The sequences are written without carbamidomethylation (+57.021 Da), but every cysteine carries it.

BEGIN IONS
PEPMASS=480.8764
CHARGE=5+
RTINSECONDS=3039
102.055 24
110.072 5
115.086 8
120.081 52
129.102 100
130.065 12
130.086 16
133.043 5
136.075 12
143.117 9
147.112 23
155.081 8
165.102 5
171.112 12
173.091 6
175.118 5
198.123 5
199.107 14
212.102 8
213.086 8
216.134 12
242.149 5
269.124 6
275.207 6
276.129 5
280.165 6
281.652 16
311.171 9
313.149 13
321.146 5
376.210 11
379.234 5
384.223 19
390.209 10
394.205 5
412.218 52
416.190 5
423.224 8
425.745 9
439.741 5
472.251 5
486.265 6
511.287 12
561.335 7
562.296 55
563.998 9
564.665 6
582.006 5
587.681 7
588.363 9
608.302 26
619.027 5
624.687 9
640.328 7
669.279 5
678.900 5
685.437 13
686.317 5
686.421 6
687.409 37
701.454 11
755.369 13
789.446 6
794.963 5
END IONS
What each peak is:
m/z 147.112: y1
m/z 275.207: y2
m/z 588.363: y5
m/z 701.454: y6
m/z 687.409: y12++
m/z 794.963: y14++
m/z 563.998: y15+++
m/z 587.681: y16+++
m/z 199.107: b2
m/z 313.149: b3
m/z 412.218: b4
m/z 511.287: b5
m/z 640.328: b6
m/z 129.102: y1-H2O
m/z 130.086: y1-NH3
m/z 678.900: y12-NH3++
m/z 394.205: b4-H2O
m/z 171.112: a2
m/z 384.223: a4
m/z 311.171: int(PNV)
m/z 102.055: immonium E
m/z 136.075: immonium Y
Rank 1: TPNVVEATSKPGLYNKLEALKK, 99%
Precursor error: +1.3 ppm
Matched intensity: 49%
Organism: Homo sapiens
Neutral mass: 2399.346 Da
Order not fixed by the main ion series: T1-P2, S9-K10, P11-K16, E18-L20

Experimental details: Organism of origin: Homo sapiens. Sample conditions: material: ejaculated spermatozoa. The sample was digested using trypsin. How were the ions fragmented? By HCD.